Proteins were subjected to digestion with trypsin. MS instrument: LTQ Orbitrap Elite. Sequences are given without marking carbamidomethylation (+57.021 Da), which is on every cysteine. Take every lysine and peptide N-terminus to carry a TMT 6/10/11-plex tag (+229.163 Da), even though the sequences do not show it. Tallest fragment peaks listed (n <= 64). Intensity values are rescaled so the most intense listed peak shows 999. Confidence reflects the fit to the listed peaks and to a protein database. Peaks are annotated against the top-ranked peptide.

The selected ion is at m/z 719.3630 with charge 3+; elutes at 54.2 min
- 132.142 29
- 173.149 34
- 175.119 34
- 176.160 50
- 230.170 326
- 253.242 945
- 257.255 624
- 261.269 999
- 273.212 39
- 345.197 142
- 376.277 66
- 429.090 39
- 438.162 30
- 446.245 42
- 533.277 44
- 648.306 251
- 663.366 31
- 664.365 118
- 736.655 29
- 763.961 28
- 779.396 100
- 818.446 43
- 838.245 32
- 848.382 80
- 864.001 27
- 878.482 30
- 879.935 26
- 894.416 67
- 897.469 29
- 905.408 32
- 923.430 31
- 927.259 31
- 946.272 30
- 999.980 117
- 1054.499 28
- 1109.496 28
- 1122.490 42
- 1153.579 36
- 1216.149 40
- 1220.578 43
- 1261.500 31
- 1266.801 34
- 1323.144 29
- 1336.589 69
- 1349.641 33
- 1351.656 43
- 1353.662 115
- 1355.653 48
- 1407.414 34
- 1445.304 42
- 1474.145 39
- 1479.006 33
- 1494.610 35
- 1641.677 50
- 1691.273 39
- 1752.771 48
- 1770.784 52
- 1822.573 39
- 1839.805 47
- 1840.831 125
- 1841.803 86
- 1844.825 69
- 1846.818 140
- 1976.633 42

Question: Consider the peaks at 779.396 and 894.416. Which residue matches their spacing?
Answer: The match is aspartate (D): gap 115.020, residue mass 115.027.

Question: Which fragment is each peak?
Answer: {"tag ion": 230.170, "b1": 345.197, "y1": 376.277, "b2": 446.245, "b3": 533.277, "b4": 648.306, "y3": 664.365, "y4": 779.396, "b6": 848.382, "y5": 894.416, "b7": 905.408}

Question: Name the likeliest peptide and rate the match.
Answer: DTSDAEGKDDCQK
Match probability: 99%

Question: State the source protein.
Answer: Protein sleepless (MGAL_10B028685, A0A8B6FX44), residues 29 to 41.